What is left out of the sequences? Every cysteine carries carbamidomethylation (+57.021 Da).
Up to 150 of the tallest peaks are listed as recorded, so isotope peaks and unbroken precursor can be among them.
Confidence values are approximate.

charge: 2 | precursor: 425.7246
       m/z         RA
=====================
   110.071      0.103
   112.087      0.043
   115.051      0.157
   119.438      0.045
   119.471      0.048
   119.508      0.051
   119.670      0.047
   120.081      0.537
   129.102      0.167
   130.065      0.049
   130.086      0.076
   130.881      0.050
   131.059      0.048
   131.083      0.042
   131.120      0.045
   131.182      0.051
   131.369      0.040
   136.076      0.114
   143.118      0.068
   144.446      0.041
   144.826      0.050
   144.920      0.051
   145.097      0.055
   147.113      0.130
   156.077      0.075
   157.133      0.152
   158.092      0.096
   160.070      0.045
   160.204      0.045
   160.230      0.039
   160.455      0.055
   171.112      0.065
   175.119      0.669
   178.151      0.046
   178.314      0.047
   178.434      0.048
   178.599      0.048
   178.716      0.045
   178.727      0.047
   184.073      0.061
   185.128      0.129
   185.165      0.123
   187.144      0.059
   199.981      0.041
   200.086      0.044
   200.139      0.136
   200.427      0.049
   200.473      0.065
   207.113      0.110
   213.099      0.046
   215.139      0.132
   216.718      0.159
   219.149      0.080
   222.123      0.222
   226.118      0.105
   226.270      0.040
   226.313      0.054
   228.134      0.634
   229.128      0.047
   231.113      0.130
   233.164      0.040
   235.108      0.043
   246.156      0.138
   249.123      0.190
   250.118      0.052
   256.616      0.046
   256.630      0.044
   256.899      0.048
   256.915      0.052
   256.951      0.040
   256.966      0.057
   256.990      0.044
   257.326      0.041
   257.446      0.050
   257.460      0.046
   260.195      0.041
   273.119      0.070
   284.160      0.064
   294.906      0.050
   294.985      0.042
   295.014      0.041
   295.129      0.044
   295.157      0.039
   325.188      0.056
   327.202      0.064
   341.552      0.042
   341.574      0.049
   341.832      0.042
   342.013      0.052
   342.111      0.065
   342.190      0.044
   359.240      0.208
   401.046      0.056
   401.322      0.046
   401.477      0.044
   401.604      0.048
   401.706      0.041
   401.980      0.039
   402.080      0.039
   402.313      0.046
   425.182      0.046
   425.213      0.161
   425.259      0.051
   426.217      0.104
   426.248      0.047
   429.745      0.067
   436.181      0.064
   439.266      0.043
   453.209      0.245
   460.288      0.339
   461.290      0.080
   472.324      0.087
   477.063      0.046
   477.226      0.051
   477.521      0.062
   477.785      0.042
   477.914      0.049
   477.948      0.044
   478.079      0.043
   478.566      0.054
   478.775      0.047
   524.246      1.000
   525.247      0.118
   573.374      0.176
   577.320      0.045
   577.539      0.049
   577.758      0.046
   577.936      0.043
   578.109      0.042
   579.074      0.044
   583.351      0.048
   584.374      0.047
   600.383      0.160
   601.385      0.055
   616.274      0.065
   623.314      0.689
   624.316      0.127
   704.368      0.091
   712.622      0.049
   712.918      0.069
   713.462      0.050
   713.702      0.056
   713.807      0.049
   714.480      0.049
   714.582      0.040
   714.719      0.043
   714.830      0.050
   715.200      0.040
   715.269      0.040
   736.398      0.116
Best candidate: [+43.0058]-ALVAYDR
Assignment confidence: highly likely, 90%
Mods: carbamylation on the N-terminus | Precursor error: +0.2 ppm | Bonds covered: 5 of 6 | Taxon: Phaffia rhodozyma | Observed mass: 849.435 Da | Order not shown by the fragments: Y5-D6
Ion assignments:
175.119,y1
453.209,y3
524.246,y4
623.314,y5
736.398,y6
115.051,b1
228.134,b2
327.202,b3
158.092,y1-NH3
273.119,y2-NH3
436.181,y3-NH3
200.139,a2
112.087,immonium R-NH3
136.076,immonium Y
525.247,y4 13C
624.316,y5 13C

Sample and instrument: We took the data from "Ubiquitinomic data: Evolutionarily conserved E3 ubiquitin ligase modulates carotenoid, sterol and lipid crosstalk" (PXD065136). Species: Phaffia rhodozyma. Conditions of this sample: strain: CBS 6938; genotype: wild type; material: cells; time: 12 h culture; extract: K-ε-GG ubiquitin remnant peptide enrichment. Digestion: trypsin. Mass spectrometer Q Exactive HF-X, fragmentation HCD.